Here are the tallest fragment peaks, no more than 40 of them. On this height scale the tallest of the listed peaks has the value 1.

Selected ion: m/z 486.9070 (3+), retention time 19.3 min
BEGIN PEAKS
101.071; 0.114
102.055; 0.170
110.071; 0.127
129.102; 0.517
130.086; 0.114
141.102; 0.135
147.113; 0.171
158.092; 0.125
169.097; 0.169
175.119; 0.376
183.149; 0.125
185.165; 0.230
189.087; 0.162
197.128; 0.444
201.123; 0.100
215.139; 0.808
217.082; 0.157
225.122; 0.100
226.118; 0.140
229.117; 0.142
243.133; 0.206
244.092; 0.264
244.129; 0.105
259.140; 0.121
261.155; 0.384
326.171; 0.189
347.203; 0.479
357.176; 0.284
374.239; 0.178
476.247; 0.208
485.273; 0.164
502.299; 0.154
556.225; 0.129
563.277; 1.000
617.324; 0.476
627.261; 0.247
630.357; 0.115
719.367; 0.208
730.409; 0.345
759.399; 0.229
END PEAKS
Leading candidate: APLDN(+0.98)DIGVSEATR (fairly confident, 95%)
Modified residues: deamidation on N5
Chemical formula: C60H99N17O25
Monoisotopic mass: 1457.6998 Da
Cleavages seen: 7 of 13
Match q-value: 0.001
Residues whose order the peaks leave open: A1-P2, L3-D6, G8-V9, A12-T13
Peak annotations: [(102.055, "Imm-E"), (141.102, "a2"), (158.092, "y1-17"), (169.097, "b2"), (175.119, "y1"), (226.118, "int. GVS-18"), (244.129, "int. GVS"), (259.140, "y2-17"), (326.171, "int. PLD"), (347.203, "y3"), (476.247, "y4"), (556.225, "int. PLDN(+0.98)D"), (563.277, "y5"), (627.261, "b6"), (719.367, "y7")]

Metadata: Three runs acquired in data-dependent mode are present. Proteolysis: trypsin. The technique used to fragment the peptides was HCD.